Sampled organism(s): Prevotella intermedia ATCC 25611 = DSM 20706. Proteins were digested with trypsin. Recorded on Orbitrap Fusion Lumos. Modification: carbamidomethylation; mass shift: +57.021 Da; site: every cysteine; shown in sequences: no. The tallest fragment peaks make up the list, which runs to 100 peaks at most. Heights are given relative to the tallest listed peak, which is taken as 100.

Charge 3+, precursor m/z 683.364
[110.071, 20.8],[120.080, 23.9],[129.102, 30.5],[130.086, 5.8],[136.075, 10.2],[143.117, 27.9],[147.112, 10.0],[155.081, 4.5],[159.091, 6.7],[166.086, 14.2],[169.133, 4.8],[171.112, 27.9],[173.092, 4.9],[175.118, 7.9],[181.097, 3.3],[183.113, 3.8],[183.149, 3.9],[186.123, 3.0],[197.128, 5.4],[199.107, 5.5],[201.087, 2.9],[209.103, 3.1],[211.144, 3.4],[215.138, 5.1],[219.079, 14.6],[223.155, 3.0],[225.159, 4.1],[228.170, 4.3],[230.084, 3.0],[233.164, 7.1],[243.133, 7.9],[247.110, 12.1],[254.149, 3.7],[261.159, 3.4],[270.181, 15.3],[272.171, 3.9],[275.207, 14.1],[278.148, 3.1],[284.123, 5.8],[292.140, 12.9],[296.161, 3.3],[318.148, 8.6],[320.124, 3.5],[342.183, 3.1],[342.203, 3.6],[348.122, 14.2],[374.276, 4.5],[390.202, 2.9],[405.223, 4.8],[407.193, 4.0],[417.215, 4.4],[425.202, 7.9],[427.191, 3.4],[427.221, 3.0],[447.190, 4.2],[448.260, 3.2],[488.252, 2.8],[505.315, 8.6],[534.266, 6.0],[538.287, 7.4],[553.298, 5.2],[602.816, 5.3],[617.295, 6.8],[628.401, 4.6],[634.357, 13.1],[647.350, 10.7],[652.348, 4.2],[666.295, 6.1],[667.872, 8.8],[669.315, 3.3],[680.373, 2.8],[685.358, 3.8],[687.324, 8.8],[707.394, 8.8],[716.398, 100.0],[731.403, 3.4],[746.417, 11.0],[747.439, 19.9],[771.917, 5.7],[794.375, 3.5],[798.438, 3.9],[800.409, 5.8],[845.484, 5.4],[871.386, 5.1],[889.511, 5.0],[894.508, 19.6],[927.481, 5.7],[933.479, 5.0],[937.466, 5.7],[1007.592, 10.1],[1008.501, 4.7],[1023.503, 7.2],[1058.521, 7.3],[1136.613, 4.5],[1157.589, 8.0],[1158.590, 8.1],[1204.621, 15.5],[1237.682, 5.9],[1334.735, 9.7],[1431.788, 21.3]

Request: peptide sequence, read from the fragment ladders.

A neutral mass of 2047.070 Da follows from the precursor at m/z 683.364 with charge 3+.

The y series is read from the C-terminus and starts from water plus a proton (19.018):
y1 147.112: +128.094 = K
y2 275.207: +128.095 = K
y3 374.276: +99.069 = V
y4 505.315: +131.039 = M
y5 634.357: +129.042 = E
y6 747.439: +113.082 = L/I
y7 894.508: +147.069 = F
y8 1007.592: +113.084 = L/I
y10 1237.682: +230.090 = a gap that fits E + T, or M + V (order open)
y11 1334.735: +97.053 = P
y12 1431.788: +97.053 = P
Last y ion to MH+: 616.29 = residues not identified by this step

b ions read from the N-terminal end; the starting point is a proton (1.007):
b2 171.112: +170.105 = a gap that fits A + V, or G + L/I (order open)
b3 270.181: +99.069 = V
b4 417.215: +147.034 = M(+15.99)
b5 488.252: +71.037 = A
b6 617.295: +129.043 = E

These singly charged ions give only part of the sequence: [gap 170.105]VM(+15.99)AEPP[gap 230.090]LFLEMVKK. L is written for L/I.

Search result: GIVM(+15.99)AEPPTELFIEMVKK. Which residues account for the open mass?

Gap 170.105 -> GI (170.106)
Gap 230.090 -> TE (230.090)
Whole peptide: calculated 2047.073 Da, measured 2047.070.

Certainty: confident, 99%
Peak identities:
immonium F 120.080
y_1-H2O+ 129.102
y_1-NH3+ 130.086
a_2+ 143.117
y_1+ 147.112
b_2+ 171.112
AE-CO internal 173.092
PT-H2O internal 181.097
PT internal 199.107
AE internal 201.087
EL-CO internal 215.138
M(+15.99)A internal 219.079
VK internal 228.170
LF-CO internal 233.164
EL internal 243.133
VM(+15.99) internal 247.110
LF internal 261.159
b_3+ 270.181
y_2+ 275.207
PPT-H2O internal 278.148
PPT internal 296.161
VM(+15.99)A internal 318.148
M(+15.99)AE internal 348.122
y_3+ 374.276
ELF internal 390.202
b_4+ 417.215
EPPT internal 425.202
VM(+15.99)AE internal 447.190
b_5+ 488.252
y_4+ 505.315
PPTEL internal 538.287
b_6-CH4SO+ 553.298
b_6+ 617.295
y_5+ 634.357
y_11++ 667.872
PPTELF internal 685.358
y_12-H2O++ 707.394
y_12++ 716.398
y_6+ 747.439
y_13-H2O++ 771.917
y_7+ 894.508
y_8+ 1007.592
y_10+ 1237.682
y_11+ 1334.735
y_12+ 1431.788